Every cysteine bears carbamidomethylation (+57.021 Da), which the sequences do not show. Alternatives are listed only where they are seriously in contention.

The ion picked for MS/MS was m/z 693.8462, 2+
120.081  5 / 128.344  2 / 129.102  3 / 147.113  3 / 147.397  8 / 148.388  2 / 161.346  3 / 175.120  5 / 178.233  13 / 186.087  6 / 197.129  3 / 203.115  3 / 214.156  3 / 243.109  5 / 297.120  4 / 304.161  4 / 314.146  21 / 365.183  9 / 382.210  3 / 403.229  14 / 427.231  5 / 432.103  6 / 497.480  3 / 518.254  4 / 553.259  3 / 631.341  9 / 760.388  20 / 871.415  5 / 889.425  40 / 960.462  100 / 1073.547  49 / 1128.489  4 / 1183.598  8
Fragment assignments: {"y1+": 175.120, "b2+": 186.087, "NQ internal": 243.109, "b3-NH3+": 297.120, "y2+": 304.161, "b3+": 314.146, "y3+": 403.229, "b4+": 427.231, "y4+": 518.254, "y5+": 631.341, "y6+": 760.388, "y7-H2O+": 871.415, "y7+": 889.425, "y8+": 960.462, "y9+": 1073.547, "y10-H2O+": 1183.598}
Match: ANQLAEELDVER [confident, 99%]
Elemental formula: C57H95N17O23; Monoisotopic mass: 1385.6787 Da; Precursor error: -0.6 ppm; Explained intensity: 80%; Bond coverage: 10 of 11; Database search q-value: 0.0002; Protein's organism: Trichoplusia ni; Stretches of unproven order: A1-N2

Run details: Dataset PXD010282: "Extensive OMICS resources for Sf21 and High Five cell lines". The study's record names Spodoptera frugiperda and Trichoplusia ni. The sample: strain: High Five; material: cells; extract: tryptic peptides, high pH reversed-phase prefractionated; method: MaxQuant Andromeda peak list, HCD FTMS. Proteins were digested with trypsin. Note that fragments of known charge are reported as if singly charged.